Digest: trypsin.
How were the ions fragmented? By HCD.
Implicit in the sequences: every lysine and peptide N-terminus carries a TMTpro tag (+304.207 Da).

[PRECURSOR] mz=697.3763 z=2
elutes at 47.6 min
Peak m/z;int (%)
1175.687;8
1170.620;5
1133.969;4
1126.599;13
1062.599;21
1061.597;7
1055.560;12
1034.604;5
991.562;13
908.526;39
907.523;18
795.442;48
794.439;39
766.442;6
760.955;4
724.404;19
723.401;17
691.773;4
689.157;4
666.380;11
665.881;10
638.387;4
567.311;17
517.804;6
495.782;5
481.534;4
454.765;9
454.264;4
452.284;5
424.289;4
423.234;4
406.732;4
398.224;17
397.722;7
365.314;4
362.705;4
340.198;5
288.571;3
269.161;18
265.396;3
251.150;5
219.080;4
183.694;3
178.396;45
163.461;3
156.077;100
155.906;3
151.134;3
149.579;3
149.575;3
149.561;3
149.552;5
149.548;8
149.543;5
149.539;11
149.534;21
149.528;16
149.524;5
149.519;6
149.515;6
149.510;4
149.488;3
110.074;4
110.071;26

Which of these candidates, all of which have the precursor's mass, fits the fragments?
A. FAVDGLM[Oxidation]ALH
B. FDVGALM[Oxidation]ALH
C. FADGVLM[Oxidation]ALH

Option B.

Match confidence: confident
Interpreted peaks:
* 156.077 = y1+
* 269.161 = y2+
* 340.198 = y3+
* 452.284 = b1+
* 567.311 = b2+
* 666.380 = b3+
* 723.401 = b4+
* 794.439 = b5+
* 907.523 = b6+
* 251.150 = y2-H2O+
* 423.234 = y4-CH4SO+
* 1061.597 = b8-CH4SO+
* 424.289 = a1+
* 638.387 = a3+
* 766.442 = a5+
* 110.071 = imm H